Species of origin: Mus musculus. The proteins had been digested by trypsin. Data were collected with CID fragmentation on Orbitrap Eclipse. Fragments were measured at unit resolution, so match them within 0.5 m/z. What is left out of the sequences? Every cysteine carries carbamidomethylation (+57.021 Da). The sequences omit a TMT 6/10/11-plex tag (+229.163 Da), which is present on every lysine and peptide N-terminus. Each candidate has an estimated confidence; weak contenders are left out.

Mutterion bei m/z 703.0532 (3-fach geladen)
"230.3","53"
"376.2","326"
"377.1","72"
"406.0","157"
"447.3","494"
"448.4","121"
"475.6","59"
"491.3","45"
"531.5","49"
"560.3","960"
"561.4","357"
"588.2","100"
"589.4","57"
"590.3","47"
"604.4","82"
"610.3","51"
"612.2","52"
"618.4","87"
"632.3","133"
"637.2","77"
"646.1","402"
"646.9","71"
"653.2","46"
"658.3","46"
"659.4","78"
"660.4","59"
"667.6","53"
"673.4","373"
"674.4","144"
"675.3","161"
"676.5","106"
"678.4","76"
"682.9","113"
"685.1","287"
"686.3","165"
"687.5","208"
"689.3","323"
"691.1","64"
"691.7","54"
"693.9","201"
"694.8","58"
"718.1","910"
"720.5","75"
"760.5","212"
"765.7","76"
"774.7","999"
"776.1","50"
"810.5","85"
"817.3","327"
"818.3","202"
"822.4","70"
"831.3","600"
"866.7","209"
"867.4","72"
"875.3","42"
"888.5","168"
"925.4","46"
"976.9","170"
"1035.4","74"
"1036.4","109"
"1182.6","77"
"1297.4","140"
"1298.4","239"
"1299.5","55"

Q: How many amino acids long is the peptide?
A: A total of 14 residues.

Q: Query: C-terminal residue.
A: K = lysine.

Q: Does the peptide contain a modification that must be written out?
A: No reportable modification.

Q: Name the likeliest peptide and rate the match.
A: ETELDAFFDHLLAK, probability 99%

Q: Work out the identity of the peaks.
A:
| m/z | ion |
|---|---|
| 376.2 | y1 |
| 377.1 | y1 isotope |
| 406.0 | y5 2+ |
| 447.3 | y2 |
| 448.4 | y2 isotope |
| 560.3 | y3 |
| 561.4 | y3 isotope |
| 610.3 | y8 2+ |
| 646.1 | y9 2+ |
| 673.4 | y4 |
| 674.4 | y4 isotope |
| 718.1 | b10 2+ |
| 774.7 | b11 2+ |
| 810.5 | y5 |
| 817.3 | b5 |
| 818.3 | b5 isotope |
| 831.3 | b12 2+ |
| 866.7 | b13 2+ or y13-NH3 2+ |
| 888.5 | b6 |
| 925.4 | y6 |
| 1035.4 | b7 |
| 1182.6 | b8 |
| 1297.4 | b9 |

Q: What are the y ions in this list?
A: y1, y2, y3, y4, y5, y6, y8 and y9.

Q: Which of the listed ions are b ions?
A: b5, b6, b7, b8, b9, b10, b11 and b12.